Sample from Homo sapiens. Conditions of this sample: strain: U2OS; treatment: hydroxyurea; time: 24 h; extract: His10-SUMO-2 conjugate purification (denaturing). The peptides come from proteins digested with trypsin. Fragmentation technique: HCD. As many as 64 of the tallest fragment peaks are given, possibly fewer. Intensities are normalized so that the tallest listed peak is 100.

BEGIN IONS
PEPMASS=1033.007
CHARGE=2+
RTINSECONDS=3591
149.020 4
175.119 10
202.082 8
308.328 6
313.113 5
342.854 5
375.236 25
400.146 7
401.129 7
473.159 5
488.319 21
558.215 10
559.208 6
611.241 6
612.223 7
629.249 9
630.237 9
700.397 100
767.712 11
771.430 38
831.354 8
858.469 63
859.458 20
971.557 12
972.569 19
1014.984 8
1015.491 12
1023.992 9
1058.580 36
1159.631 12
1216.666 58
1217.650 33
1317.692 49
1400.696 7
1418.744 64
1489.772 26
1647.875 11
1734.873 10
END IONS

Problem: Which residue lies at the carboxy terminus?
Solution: Arginine, symbol R.

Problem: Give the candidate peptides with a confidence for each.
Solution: {"NSESGTATTGTSLSAPDITVR": "99%"}

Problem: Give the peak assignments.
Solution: y_1 (175.119); y_3 (375.236); y_4 (488.319); y_6 (700.397); y_7 (771.430); y_8 (858.469); y_9 (971.557); y_10 (1058.580); y_11 (1159.631); y_12 (1216.666); y_13 (1317.692); y_14 (1418.744); y_15 (1489.772); y_17 (1647.875); y_18 (1734.873); b_2 (202.082); b_3-H2O (313.113); b_4-H2O (400.146); b_4-NH3 (401.129); b_6-H2O (558.215); b_6-NH3 (559.208); b_7-H2O (629.249); b_7-NH3 (630.237); b_9-H2O (831.354); p-H2O^2+ (1023.992)

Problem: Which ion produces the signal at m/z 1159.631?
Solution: m/z 1159.631 is assigned as y_11, that is, the last 11 residues (TSLSAPDITVR), charge 1+.